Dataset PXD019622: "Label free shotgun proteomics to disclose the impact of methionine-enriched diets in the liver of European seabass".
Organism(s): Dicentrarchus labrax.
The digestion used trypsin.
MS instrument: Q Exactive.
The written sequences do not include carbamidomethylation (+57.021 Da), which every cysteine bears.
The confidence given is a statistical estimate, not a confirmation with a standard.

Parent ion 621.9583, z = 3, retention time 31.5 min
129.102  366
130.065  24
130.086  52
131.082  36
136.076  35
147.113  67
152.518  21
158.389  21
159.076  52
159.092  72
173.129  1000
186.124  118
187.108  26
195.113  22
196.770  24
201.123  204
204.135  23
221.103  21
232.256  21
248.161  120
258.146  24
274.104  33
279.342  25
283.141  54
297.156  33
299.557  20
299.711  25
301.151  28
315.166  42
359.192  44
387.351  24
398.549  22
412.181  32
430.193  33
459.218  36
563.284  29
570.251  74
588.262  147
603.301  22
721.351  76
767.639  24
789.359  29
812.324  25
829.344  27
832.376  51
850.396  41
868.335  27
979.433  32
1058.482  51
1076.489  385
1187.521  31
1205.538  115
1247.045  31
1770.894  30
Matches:
* TVSADGKEPEEGTWETK | firm, 99%
Mods: none
Formula: C79H122N20O32
Theoretical neutral mass: 1862.8534 Da
Precursor error: -0.2 ppm
Matched intensity: 78%
Order not fixed by the main ion series: T1-V2, S3-A4, D5-K7, G12-T13, W14-E15
Annotated peaks: 129.102 -> y1-H2O; 130.086 -> y1-NH3; 131.082 -> int. SA-CO; 147.113 -> y1; 159.076 -> int. SA; 159.092 -> imm. W; 173.129 -> a2; 186.124 -> int. GK; 187.108 -> int. VS; 201.123 -> b2; 248.161 -> y2; 258.146 -> int. KE; 274.104 -> int. SAD; 297.156 -> int. GKE-H2O; 301.151 -> int. DGK; 315.166 -> int. GKE; 359.192 -> b4; 430.193 -> int. DGKE; 563.284 -> y4; 721.351 -> y6; 832.376 -> y15(2+); 850.396 -> y7; 979.433 -> y8; 1058.482 -> y9-H2O; 1076.489 -> y9; 1187.521 -> y10-H2O; 1205.538 -> y10